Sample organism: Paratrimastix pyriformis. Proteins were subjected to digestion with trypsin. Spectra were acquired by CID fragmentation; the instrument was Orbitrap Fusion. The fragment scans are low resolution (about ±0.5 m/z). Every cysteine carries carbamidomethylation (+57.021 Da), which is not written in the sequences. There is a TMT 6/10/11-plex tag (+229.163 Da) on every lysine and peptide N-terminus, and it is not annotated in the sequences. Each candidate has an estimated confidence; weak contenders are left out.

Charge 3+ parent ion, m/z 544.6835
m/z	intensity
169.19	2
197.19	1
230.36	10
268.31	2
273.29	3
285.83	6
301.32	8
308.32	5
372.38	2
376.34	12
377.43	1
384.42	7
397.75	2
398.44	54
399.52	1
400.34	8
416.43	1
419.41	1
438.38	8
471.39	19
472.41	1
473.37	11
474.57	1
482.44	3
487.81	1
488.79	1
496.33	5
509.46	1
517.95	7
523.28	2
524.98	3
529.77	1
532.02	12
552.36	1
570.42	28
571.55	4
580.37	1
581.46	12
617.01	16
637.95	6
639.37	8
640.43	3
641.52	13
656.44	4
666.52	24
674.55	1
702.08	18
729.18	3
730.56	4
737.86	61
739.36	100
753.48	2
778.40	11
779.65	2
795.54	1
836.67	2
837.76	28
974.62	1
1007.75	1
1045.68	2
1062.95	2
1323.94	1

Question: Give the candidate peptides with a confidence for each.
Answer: AVAPARPVAPPK
Confidence: very strong

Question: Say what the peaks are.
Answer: {"y1": 376.34, "y2": 473.37, "y3": 570.42, "y3^2+": 285.83, "y4": 641.52, "y6": 837.76, "y9^2+": 581.46, "y10^2+": 617.01, "y11^2+": 666.52, "b1": 301.32, "b2": 400.34, "b3": 471.39, "b5": 639.37, "b6": 795.54, "b6^2+": 398.44, "b8^2+": 496.33, "b9^2+": 532.02, "a1": 273.29, "y1 13C": 377.43, "b3 13C": 472.41, "b5 13C": 640.43}

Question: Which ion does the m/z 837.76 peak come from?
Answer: That peak, m/z 837.76, is y6: the last 6 residues (PVAPPK), charge 1+.

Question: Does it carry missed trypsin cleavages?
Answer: It has none.

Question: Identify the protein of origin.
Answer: Hyaluronan/mRNA-binding protein domain-containing protein (PAPYR_10430, A0ABQ8U5Z8), residues 270 to 281.

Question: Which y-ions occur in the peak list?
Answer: y1, y2, y3, y4, y6, y9, y10 and y11.